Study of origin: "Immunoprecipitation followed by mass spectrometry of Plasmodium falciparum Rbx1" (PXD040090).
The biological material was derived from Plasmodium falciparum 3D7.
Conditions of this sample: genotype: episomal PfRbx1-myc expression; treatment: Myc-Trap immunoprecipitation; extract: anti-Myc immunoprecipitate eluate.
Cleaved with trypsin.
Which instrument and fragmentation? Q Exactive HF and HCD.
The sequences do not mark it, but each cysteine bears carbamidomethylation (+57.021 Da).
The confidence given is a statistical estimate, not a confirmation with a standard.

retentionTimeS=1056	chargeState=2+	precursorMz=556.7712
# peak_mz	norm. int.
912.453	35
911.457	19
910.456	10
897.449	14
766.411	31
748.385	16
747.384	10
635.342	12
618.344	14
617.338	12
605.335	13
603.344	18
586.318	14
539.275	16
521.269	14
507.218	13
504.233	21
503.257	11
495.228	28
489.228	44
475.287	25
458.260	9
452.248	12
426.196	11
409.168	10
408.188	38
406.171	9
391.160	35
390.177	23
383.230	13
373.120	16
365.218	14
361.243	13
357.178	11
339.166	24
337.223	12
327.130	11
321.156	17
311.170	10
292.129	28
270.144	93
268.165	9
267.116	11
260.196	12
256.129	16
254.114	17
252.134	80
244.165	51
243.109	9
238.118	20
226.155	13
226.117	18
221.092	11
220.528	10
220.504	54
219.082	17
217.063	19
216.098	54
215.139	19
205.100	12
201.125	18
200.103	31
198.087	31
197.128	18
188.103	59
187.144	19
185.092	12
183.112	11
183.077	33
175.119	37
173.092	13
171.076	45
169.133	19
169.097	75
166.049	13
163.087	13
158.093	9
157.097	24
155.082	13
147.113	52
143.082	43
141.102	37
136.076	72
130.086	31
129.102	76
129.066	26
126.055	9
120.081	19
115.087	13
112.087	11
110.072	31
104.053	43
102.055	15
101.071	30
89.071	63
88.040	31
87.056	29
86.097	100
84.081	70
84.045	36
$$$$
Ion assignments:
147.113,y1
260.196,y2
361.243,y3
475.287,y4
603.344,y5
766.411,y6
897.449,y7
216.098,b2
129.102,y1-H2O
130.086,y1-NH3
458.260,y4-NH3
586.318,y5-NH3
198.087,b2-H2O
87.056,a1
188.103,a2
406.171,internal-YQN
507.218,internal-YQNT
84.045,imm(Q-NH3)
84.081,imm(K-NH3)
86.097,imm(L/I)
101.071,imm(Q)
104.053,imm(M)
136.076,imm(Y)
Match: NTMYQNTIK
Match confidence: high, 90%
Modified residues: none | Theoretical neutral mass: 1111.5332 Da | Explained intensity: 33% | Backbone bonds with an ion: 7 of 8 | Protein match: 26S proteasome regulatory subunit RPN7, putative (PF3D7_1129200, Q8II71) | Location: 367-375 | Protein's organism: Plasmodium falciparum | Neutral mass: 1111.528 Da | Order not fixed by the main ion series: N1-T2